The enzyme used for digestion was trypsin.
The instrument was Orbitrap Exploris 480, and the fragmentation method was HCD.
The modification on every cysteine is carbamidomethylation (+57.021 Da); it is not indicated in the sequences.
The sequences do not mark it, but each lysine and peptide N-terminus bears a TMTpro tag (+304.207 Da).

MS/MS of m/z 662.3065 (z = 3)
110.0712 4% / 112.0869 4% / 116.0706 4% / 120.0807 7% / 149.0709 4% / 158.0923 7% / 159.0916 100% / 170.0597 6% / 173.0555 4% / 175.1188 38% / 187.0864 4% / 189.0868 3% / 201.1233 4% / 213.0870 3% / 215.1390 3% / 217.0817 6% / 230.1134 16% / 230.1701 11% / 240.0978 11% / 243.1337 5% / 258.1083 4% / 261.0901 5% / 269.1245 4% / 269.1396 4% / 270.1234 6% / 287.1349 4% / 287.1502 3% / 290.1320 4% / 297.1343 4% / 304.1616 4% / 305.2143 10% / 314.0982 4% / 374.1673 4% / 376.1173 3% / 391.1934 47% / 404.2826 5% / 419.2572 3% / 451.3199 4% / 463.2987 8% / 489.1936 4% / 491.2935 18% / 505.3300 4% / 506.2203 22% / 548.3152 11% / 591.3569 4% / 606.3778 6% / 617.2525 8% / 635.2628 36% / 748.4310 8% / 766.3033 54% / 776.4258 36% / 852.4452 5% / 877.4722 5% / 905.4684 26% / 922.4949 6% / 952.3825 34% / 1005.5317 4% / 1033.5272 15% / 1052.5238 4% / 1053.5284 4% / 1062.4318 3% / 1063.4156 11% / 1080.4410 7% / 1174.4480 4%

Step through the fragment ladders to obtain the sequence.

With m/z 662.3065 and charge 3+, the precursor has a neutral mass of 1983.898 Da.

Stepping through the y ions from the C-terminus, beginning from water plus a proton (19.018):
y1 175.1188: +156.1010 = R
y2 304.1616: +129.0428 = E
y3 391.1934: +87.0318 = S
y4 506.2203: +115.0269 = D
y5 635.2628: +129.0425 = E
y6 766.3033: +131.0405 = M
y7 952.3825: +186.0792 = W
y8 1080.4410: +128.0585 = Q
Beyond the last y ion, up to the whole peptide (MH+): 904.46 = an unassigned stretch

b ladder (N-terminus first), start = proton (1.007):
b1 491.2935: +490.2862 = W with the terminal +304.21
b2 548.3152: +57.0217 = G
b4 776.4258: +228.1106 = a gap (could be D + L/I, or E + V, or M + P, in either order)
b5 905.4684: +129.0426 = E
b6 1033.5272: +128.0588 = Q

Sequence with mass gaps: WG{228.1106}EQWMEDSER.

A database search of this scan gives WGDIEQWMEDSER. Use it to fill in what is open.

228.1106 Da is DI, whose residues add up to 228.111.
Calculated mass 1983.896 Da; observed 1983.898 Da.

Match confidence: 99%
Annotation:
m/z 159.0916: imm W
m/z 766.3033: y6+
m/z 391.1934: y3+
m/z 175.1188: y1+
m/z 635.2628: y5+
m/z 776.4258: b4+
m/z 952.3825: y7+
m/z 905.4684: b5+
m/z 506.2203: y4+
m/z 491.2935: b1+
m/z 230.1134: internal EQ-CO
m/z 1033.5272: b6+
m/z 240.0978: internal EQ-H2O
m/z 1063.4156: y8-NH3+
m/z 548.3152: b2+
m/z 305.2143: intact tag
m/z 617.2525: y5-H2O+
m/z 463.2987: a1+
m/z 748.4310: a4+
m/z 158.0923: y1-NH3+
m/z 1080.4410: y8+
m/z 217.0817: internal SE
m/z 243.1337: internal IE
m/z 877.4722: a5+
m/z 261.0901: internal ME
m/z 489.1936: y4-NH3+
m/z 304.1616: y2+
m/z 287.1349: y2-NH3+
m/z 374.1673: y3-NH3+
m/z 1005.5317: a6+
m/z 112.0869: imm R-NH3
m/z 173.0555: internal GD
m/z 258.1083: internal EQ
m/z 376.1173: internal MED
m/z 189.0868: internal SE-CO
m/z 1062.4318: y8-H2O+
m/z 215.1390: internal IE-CO